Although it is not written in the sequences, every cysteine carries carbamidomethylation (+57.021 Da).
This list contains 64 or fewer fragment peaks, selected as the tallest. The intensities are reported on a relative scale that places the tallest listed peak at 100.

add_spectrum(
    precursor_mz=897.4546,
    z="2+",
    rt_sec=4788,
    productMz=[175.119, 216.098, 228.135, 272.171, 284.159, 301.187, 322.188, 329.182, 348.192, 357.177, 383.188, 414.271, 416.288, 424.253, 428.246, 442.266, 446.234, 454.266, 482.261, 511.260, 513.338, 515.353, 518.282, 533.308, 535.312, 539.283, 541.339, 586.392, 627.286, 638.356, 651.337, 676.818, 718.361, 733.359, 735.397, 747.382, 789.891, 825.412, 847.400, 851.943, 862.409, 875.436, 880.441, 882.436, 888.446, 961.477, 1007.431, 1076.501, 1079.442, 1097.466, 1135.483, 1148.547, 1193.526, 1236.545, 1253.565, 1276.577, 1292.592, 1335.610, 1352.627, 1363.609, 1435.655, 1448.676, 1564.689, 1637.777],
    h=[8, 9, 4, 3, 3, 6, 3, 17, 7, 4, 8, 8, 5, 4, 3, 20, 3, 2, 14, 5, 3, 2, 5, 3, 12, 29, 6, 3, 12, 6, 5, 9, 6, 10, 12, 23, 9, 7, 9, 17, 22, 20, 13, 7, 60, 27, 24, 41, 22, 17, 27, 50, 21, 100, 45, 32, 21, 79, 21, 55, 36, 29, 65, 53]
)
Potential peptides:
* SGALLVTQCEAEGFRR: 0.99
Chemical formula: C75H124N24O25S; Intensity explained: 46%; Cleavages seen: 8 of 15; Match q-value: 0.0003; Residues whose order the peaks leave open: S1-G2, T7-E10, A11-E12, G13-R15
Fragment assignments: 175.119 is y(1) | 535.312 is y(4) | 735.397 is y(6) | 1253.565 is y(10) | 627.286 is y(10)(2+) | 1352.627 is y(11) | 676.818 is y(11)(2+) | 733.359 is y(12)(2+) | 789.891 is y(13)(2+) | 825.412 is y(14)(2+) | 216.098 is b(3) | 329.182 is b(4) | 442.266 is b(5) | 541.339 is b(6) | 518.282 is y(4)-NH3 | 718.361 is y(6)-NH3 | 847.400 is y(7)-NH3 | 1007.431 is y(8)-NH3 | 1135.483 is y(9)-NH3 | 1236.545 is y(10)-NH3 | 1335.610 is y(11)-NH3 | 1448.676 is y(12)-NH3 | 424.253 is b(5)-H2O | 301.187 is a(4) | 414.271 is a(5) | 513.338 is a(6) | 888.446 is p-H2O(2+)
Probable second peptide in the scan: VQEASEADVDMAVEAAR (2+, m/z 895.92): 228.135 is b(2) | 357.177 is b(3) | 446.234 is y(4) | 747.382 is y(7) | 862.409 is y(8) | 961.477 is y(9) | 1076.501 is y(10) | 1276.577 is y(12) | 1363.609 is y(13)

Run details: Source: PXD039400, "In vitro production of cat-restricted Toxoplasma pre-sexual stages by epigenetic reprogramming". Species in the dataset: Homo sapiens and Toxoplasma gondii RH. Sample details: strain: RH AP2XII-1 mAID / AP2XI-2 mAID; material: infected human foreskin fibroblast cells; genotype: AP2XII-1 and AP2XI-2 conditional double knockdown (auxin-inducible degron); treatment: indole-3-acetic acid (AP2 depletion); time: 48 h; medium: DMEM with 10% fetal bovine serum. Proteolysis: trypsin. Spectrometer: Q Exactive HF.